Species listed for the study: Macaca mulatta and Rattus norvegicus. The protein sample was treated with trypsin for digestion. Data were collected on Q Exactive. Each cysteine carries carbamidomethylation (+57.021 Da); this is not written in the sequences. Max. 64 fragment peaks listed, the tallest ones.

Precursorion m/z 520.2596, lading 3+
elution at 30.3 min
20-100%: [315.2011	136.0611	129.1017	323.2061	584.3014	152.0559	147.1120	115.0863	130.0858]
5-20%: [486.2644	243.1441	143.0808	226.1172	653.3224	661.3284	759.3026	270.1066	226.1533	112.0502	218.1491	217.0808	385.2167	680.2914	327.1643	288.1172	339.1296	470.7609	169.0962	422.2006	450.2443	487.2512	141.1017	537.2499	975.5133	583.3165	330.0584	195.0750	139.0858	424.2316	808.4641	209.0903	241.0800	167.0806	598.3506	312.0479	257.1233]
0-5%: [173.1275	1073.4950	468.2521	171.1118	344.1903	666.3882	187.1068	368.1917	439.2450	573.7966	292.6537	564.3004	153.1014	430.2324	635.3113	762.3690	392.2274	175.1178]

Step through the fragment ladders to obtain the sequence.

Converting the precursor at m/z 520.2596 (3+) to neutral mass gives 1557.757 Da.

y ladder from the C-terminus, baseline water + proton = 19.018:
y1 147.1120: +128.0942 = K
y2 218.1491: +71.0371 = A
y3 315.2011: +97.0520 = P
y5 487.2512: +172.0501 = a gap consistent with D + G
y6 584.3014: +97.0502 = P
y ion 1073.4950: +489.1936 = residues not identified by this step
Gap from the last y ion to MH+: 485.27 = residues not identified by this step

b fragments, read from the N-terminus, starting with one proton (1.007):
b2 143.0808: +142.0735 = a mass that would fit A + A
b3 257.1233: +114.0425 = N
b4 385.2167: +128.0934 = K
b5 486.2644: +101.0477 = T
b6 583.3165: +97.0521 = P
b8 808.4641: +225.1476 = a gap consistent with K + P

The complement of y 584.3014 lies 167.01 from b 808.4641: S(+79.97)

Result: [142.0735 Da]NKTP[225.1476 Da]S(ph)P[172.0501 Da]PAK, incomplete where a mass is shown.

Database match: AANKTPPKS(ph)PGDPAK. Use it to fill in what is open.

- AA: calculated 142.074, observed 142.0735
- PK: calculated 225.148, observed 225.1476
- GD: calculated 172.048, observed 172.0501
Calculated mass 1557.755 Da; observed 1557.757 Da.

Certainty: 99%
Annotated peaks:
315.2011: y3+
129.1017: y1-H2O+
323.2061: int(PPK)
584.3014: y6+
147.1120: y1+
115.0863: a2+
130.0858: y1-NH3+
486.2644: b5+
243.1441: int(NK)
143.0808: b2+
653.3224: y7-H3PO4+
270.1066: int(PGD)
226.1533: int(PK)
218.1491: y2+
385.2167: b4+
327.1643: y7-H3PO4++
169.0962: int(PA)
487.2512: y5+
141.1017: int(PA-CO)
537.2499: y10++
975.5133: y10-H3PO4+
583.3165: b6+
808.4641: b8+
257.1233: b3+
1073.4950: y10+
468.2521: b5-H2O+
344.1903: int(NKT)
368.1917: b4-NH3+
439.2450: b9-H3PO4++
573.7966: b12-H3PO4++
292.6537: y6++